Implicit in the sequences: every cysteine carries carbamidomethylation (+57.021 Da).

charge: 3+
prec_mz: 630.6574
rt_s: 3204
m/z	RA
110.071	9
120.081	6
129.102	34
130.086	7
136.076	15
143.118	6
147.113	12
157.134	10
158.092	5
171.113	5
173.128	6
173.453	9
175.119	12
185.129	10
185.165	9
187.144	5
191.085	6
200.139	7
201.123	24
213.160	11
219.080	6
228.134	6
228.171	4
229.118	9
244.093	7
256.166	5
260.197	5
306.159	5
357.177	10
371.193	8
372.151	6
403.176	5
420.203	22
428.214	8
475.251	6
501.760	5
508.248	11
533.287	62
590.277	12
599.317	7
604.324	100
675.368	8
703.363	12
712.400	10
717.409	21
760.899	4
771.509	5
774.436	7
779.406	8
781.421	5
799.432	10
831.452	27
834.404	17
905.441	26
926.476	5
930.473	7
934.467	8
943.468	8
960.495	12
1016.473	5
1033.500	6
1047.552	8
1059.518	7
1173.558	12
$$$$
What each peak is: 604.324 y5, 533.287 y4, 831.452 y7, 201.123 LS internal, 420.203 y3, 717.409 y6, 175.119 y1, 960.495 y8, 1173.558 b10, 799.432 b7, 185.129 LA internal, 157.134 LA-CO internal, 712.400 b6, 371.193 EQL internal, 943.468 y8-NH3, 599.317 b5, 200.139 NL-CO internal, 930.473 b8, 244.093 NE internal, 1059.518 b9, 228.134 NL internal, 173.128 LS-CO internal, 191.085 SM-CO internal, 372.151 NEQ internal, 219.080 SM internal, 306.159 y2, 158.092 y1-NH3, 403.176 y3-NH3, 781.421 b7-H2O, 228.171 b2
What it could be:
* VKNEQLSMENLALNMR (very high, 98%)
PTMs: none
Calculated monoisotopic mass: 1888.9499 Da
Matched intensity: 58%
Cleavages seen: 12 of 15
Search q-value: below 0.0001
Species: Sulfurospirillum multivorans
Observed mass: 1888.950 Da
Order taken from the database: V1-K2, N3-Q5
Apparently also in the isolation window: DLQAMIDAEQK/2 at m/z 631.31, with 147.113 y1, 229.118 b2, 357.177 b3, 428.214 b4, 475.251 y4, 590.277 y5, 703.363 y6, 834.404 y7, 905.441 y8, 1033.500 y9

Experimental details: The study's record names Sulfurospirillum multivorans and Sulfurospirillum cavolei NBRC 109482. Sample details: material: cells; extract: crude extract, short SDS gel cleanup. Protease used: trypsin. Run on Orbitrap Fusion, fragmented with HCD.